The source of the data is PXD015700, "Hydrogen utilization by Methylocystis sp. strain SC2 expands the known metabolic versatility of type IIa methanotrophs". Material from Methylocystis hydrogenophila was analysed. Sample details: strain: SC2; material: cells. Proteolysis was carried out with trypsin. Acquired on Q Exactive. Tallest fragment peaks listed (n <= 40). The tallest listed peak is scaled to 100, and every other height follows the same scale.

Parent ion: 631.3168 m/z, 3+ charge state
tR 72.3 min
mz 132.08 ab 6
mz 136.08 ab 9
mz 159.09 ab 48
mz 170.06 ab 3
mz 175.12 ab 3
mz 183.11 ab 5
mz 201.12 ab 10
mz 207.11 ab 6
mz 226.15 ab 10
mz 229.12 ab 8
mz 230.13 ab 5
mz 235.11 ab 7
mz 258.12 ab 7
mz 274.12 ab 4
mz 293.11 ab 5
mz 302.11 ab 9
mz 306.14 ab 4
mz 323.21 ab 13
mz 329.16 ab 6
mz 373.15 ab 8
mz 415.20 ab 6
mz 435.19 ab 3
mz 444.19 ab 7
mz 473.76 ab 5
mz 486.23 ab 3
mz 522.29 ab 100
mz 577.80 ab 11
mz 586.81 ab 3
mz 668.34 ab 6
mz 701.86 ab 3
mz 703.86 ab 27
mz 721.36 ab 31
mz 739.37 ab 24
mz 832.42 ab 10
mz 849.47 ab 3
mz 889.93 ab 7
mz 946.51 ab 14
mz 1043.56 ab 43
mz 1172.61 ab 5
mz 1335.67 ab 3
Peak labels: Imm-Y (136.08), Imm-W (159.09), y1 (175.12), a2 (201.12), AY-CO internal (207.11), PK internal (226.15), b2 (229.12), WA-CO internal (230.13), AY internal (235.11), WA internal (258.12), DW-CO internal (274.12), YE internal (293.11), DW internal (302.11), AAY internal (306.14), PPK internal (323.21), WAA internal (329.16), DWA internal (373.15), b3 (415.20), AAYE internal (435.19), DWAA internal (444.19), y9^2 (473.76), b4 (486.23), y10^2 (522.29), y11-H2O^2 (577.80), y11^2 (586.81), y12^2 (668.34), y13^2 (703.86), y7 (721.36), y14^2 (739.37), y15^2 (832.42), y16^2 (889.93), y9 (946.51), y10 (1043.56), y11 (1172.61), y12 (1335.67)
Potential peptides:
1. IDWAAYEPPKPSFSGAR (0.99)
Molecular formula: C88H126N22O25 | Share of listed intensity explained: 96% | Cleavages seen: 10 of 16 | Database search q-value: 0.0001 | Protein match: Methionine synthase (EHO51_14130, A0A3G8M702) | Measured neutral mass: 1890.929 Da | Stretches of unproven order: P9-K10, P11-A16